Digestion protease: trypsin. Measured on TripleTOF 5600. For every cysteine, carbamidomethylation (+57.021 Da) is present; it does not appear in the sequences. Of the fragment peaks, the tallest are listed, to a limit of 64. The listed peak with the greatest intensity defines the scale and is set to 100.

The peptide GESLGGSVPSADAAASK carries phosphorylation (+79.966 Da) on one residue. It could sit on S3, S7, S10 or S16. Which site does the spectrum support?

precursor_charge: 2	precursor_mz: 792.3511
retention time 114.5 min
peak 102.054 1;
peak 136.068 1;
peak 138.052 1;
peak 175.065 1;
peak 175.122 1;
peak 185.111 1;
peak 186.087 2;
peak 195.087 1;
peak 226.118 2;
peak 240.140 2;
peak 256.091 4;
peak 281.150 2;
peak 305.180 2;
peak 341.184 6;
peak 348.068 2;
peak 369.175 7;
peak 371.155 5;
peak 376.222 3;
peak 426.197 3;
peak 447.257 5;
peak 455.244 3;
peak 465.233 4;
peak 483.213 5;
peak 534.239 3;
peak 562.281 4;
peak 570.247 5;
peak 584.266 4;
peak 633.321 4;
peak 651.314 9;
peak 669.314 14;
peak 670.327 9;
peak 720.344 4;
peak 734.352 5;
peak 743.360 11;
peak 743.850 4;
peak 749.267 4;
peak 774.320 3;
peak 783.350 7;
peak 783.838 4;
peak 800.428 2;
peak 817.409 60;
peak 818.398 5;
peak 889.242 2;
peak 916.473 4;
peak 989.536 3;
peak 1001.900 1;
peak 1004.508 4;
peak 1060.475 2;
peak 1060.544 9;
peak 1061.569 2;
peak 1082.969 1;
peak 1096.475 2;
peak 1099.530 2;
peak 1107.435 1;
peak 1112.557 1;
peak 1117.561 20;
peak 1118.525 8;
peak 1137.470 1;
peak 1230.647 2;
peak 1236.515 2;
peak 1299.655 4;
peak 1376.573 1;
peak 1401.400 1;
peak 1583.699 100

S3 carries the modification: GES[Phospho]LGGSVPSADAAASK. Checked against y12 at 1060.544, y13 at 1117.561 and y14 at 1230.647: S3 fits, no fit for S7. Looking at y9 at 817.409, y12 at 1060.544 and y13 at 1117.561, the match is with S3, not with S10. Supporting ion data: y9 at 817.409, y12 at 1060.544 and y13 at 1117.561. Fit: S3, not S16.

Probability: 99%
Identified fragments: 1583.699 -> precursor; 817.409 -> y9; 1117.561 -> y13; 669.314 -> b8-H3PO4; 743.360 -> precursor-H3PO4^2+; 1060.544 -> y12; 369.175 -> b4-H3PO4; 783.350 -> precursor-H2O^2+; 341.184 -> int(GSVP); 570.247 -> b7-H3PO4; 371.155 -> int(PSAD); 447.257 -> y5; 483.213 -> b6-H3PO4; 1299.655 -> y15-H3PO4; 916.473 -> y10; 783.838 -> precursor-NH3^2+; 633.321 -> y7; 720.344 -> y8; 256.091 -> b3-H3PO4; 562.281 -> y6; 426.197 -> b5-H3PO4; 376.222 -> y4; 305.180 -> y3; 1099.530 -> y13-H2O; 1230.647 -> y14; 102.054 -> imm. E